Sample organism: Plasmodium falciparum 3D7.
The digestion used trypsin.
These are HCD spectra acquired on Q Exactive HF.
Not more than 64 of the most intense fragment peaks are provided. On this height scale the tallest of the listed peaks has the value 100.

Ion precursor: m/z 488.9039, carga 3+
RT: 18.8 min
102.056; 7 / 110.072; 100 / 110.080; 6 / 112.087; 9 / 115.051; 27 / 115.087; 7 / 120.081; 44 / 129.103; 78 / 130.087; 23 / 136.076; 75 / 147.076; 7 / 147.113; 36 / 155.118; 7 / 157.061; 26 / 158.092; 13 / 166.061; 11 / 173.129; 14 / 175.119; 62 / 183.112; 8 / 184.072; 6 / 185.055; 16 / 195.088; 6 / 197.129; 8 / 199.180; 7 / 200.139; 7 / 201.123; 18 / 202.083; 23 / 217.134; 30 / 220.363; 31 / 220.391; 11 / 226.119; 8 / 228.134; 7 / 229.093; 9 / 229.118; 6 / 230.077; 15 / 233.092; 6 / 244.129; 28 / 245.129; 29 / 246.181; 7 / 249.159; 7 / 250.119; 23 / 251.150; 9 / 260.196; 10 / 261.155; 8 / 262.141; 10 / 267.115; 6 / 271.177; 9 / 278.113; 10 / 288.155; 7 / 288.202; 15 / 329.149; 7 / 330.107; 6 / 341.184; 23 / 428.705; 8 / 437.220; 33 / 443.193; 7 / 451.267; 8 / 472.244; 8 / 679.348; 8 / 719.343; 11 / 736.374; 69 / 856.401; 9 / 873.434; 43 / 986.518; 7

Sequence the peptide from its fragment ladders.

With a charge of 3+, the precursor at m/z 488.9039 amounts to 1463.690 Da as a neutral molecule.

In the y series, reading runs from the C-terminus and begins at water plus a proton (19.018):
y1 175.119: +156.101 = R
y2 288.202: +113.083 = L/I
y3 451.267: +163.065 = Y
y5 679.348: +228.081 = tentatively M + P, or N + N, order unknown
y6 736.374: +57.026 = G
y7 873.434: +137.060 = H
y8 986.518: +113.084 = L/I
Subtract the last y ion from the whole peptide (MH+): 478.18 = a gap of unknown composition

Partial sequence: [478.18 Da]LHG[228.081 Da]YLR. L is written for L/I.

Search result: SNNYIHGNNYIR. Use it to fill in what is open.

478.18 = SNNY (calculated 478.181)
228.081 = NN (calculated 228.086)
Whole peptide: calculated 1463.691 Da, measured 1463.690.

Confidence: 99%
Annotated peaks: y(1) 175.119, y(2) 288.202, y(3) 451.267, y(5) 679.348, y(6) 736.374, y(7) 873.434, y(7)(2+) 437.220, y(8) 986.518, b(2) 202.083, y(1)-17 158.092, y(2)-17 271.177, y(6)-17 719.343, y(7)-17 856.401, y(7)-17(2+) 428.705, b(2)-18 184.072, b(2)-17 185.055, internal HG 195.088, internal NN 229.093, internal NY-28 250.119, internal IH 251.150, internal NY 278.113, imm. H 110.072, imm. R-17 112.087, imm. Y 136.076